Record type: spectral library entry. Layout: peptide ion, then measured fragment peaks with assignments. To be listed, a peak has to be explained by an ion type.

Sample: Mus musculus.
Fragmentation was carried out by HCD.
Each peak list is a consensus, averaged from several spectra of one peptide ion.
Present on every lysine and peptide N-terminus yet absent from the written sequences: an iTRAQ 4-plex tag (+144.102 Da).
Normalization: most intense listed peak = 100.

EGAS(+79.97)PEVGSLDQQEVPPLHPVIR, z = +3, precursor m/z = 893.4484
175.12	2	y1
244.09	2	internal DQ
258.11	5	internal QE
308.20	2	internal PPL
357.17	2	internal LDQ
372.15	2	internal DQQ
373.17	2	internal EVGS
402.21	3	b3
416.26	4	y7(2+)
445.25	3	internal PPLH
464.79	74	y8(2+)
471.23	22	b4-H3PO4
484.32	15	y4
501.19	2	internal DQQE
514.32	5	y9(2+)
569.20	2	b4
621.38	5	y5
697.32	3	b6-H3PO4
698.40	2	y12-NH3(2+)
706.91	2	y12(2+)
795.30	5	b6
796.39	6	b7-H3PO4
831.52	11	y7
853.42	2	b8-H3PO4
860.79	27	prec-H3PO4(3+)
928.57	100	y8
951.39	3	b8
1020.41	6	b9-H2O
1027.64	8	y9
1049.03	2	b19-H3PO4(2+)
1053.54	2	b10-H3PO4
1055.57	9	y19(2+)
1098.02	2	b19(2+)
1133.49	6	b10-H2O
1151.51	3	b10
1156.69	6	y10
1168.56	4	b11-H3PO4
1266.53	5	b11
1267.55	3	b11 iso1
1284.72	2	y11
1394.61	3	b12
1652.79	2	b15-H3PO4
1750.76	3	b15
Posterior probability: 99%

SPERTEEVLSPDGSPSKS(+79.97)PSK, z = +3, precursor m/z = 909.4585
145.11	13	intact tag
204.15	3	a1
232.14	8	b1
291.22	13	y1
378.25	4	y2
408.76	3	y5-H3PO4(2+)
475.30	33	y3
487.24	8	b7(2+)
500.81	27	y7-H3PO4(2+)
536.77	9	b8(2+)
544.32	12	y4-H3PO4
549.79	4	y7(2+)
572.83	39	y9-H3PO4(2+)
593.32	11	b9(2+)
621.82	6	y9(2+)
627.83	5	b10-H2O(2+)
636.83	12	b10(2+)
678.87	19	y11-H3PO4(2+)
722.39	7	y12-H3PO4(2+)
742.87	6	b12(2+)
805.89	3	b14-H2O(2+)
814.90	4	b14(2+)
844.43	4	b6
876.80	100	prec-H3PO4(3+)
903.79	3	prec-NH3(3+)
973.47	6	b7
1000.60	15	y7-H3PO4
1072.54	6	b8
1077.55	13	b18-H3PO4(2+)
1144.66	6	y9-H3PO4
1157.63	3	a9
1185.63	7	b9
1254.64	7	b10-H2O
1272.66	7	b10
1356.74	7	y11-H3PO4
1484.74	17	b12
Posterior probability: 98%